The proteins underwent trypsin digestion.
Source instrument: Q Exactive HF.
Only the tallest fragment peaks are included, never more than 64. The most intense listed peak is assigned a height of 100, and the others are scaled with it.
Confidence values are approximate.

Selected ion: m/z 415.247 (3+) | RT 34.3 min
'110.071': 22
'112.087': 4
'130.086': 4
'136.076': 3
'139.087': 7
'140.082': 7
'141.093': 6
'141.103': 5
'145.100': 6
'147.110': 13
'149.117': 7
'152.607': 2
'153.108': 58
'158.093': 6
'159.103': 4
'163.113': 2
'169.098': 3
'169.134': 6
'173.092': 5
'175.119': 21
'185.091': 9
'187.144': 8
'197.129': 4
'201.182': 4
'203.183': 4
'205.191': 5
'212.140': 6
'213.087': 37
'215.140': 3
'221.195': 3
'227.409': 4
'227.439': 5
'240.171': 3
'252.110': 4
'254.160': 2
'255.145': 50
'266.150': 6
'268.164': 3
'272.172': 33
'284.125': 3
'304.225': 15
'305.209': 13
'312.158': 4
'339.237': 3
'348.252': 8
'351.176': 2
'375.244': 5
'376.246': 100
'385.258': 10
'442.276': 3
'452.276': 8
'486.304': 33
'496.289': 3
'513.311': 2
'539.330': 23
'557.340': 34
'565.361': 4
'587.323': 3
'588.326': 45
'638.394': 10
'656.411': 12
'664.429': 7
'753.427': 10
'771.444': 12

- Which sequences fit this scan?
  (itraq8)-APDVATLPR (secure, 99%)

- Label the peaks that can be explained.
  y(1) 175.119; y(2) 272.172; y(3) 385.258; y(4) 486.304; y(5) 557.340; y(6) 656.411; y(7) 771.444; b(1) 376.246; b(3) 588.326; y(1)-NH3 158.093; y(2)-H2O 254.160; y(2)-NH3 255.145; y(5)-H2O 539.330; y(6)-H2O 638.394; y(7)-H2O 753.427; a(1) 348.252; int. AT 173.092; int. PD-CO 185.091; int. TL-CO 187.144; int. TL-H2O 197.129; int. PD 213.087; int. TL 215.140; int. PDV 312.158; immonium R-NH3 112.087

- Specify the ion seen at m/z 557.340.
  The ion observed at m/z 557.340 is y(5). It represents the last 5 residues (ATLPR), charge 1+.